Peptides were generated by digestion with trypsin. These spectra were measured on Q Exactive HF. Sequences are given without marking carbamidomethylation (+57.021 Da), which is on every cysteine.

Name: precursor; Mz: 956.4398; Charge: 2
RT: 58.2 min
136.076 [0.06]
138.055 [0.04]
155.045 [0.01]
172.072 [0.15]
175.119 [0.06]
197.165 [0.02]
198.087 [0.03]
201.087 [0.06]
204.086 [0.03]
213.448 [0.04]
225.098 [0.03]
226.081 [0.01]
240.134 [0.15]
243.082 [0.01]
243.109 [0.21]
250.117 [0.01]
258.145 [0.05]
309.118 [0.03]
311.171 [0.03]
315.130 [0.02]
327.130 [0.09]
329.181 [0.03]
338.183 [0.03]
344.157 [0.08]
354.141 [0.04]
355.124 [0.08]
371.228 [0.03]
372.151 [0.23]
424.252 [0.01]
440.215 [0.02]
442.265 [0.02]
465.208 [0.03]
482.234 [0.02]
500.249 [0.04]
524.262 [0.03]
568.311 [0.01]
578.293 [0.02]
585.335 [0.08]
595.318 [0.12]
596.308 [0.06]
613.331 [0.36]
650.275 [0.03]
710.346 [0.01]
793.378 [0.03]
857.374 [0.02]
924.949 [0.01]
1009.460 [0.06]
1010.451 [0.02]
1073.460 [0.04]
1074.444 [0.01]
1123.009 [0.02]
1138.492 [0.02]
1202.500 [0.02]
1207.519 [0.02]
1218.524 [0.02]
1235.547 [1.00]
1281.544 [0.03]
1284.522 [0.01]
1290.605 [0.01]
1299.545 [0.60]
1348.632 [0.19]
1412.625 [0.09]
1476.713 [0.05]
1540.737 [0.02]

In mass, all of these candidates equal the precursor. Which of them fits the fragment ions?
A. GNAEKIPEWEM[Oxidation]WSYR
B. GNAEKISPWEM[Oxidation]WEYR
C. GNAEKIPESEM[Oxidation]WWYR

C. Count of matched b and y ions: 13 for A, 11 for B and 16 for C.

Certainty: 99%
Annotation:
* 175.119 = y1
* 338.183 = y2
* 524.262 = y3
* 710.346 = y4
* 857.374 = y5
* 1073.460 = y7
* 1202.500 = y8
* 1299.545 = y9
* 650.275 = y9^2+
* 1412.625 = y10
* 1540.737 = y11
* 172.072 = b2
* 243.109 = b3
* 372.151 = b4
* 500.249 = b5
* 613.331 = b6
* 793.378 = y5-CH4SO
* 1138.492 = y8-CH4SO
* 1235.547 = y9-CH4SO
* 1281.544 = y9-H2O
* 1348.632 = y10-CH4SO
* 155.045 = b2-NH3
* 225.098 = b3-H2O
* 226.081 = b3-NH3
* 354.141 = b4-H2O
* 355.124 = b4-NH3
* 482.234 = b5-H2O
* 595.318 = b6-H2O
* 596.308 = b6-NH3
* 344.157 = a4
* 585.335 = a6
* 201.087 = internal AE
* 240.134 = internal EK-H2O
* 258.145 = internal EK
* 311.171 = internal AEK-H2O
* 315.130 = internal NAE
* 329.181 = internal AEK
* 371.228 = internal EKI
* 442.265 = internal AEKI
* 136.076 = imm(Y)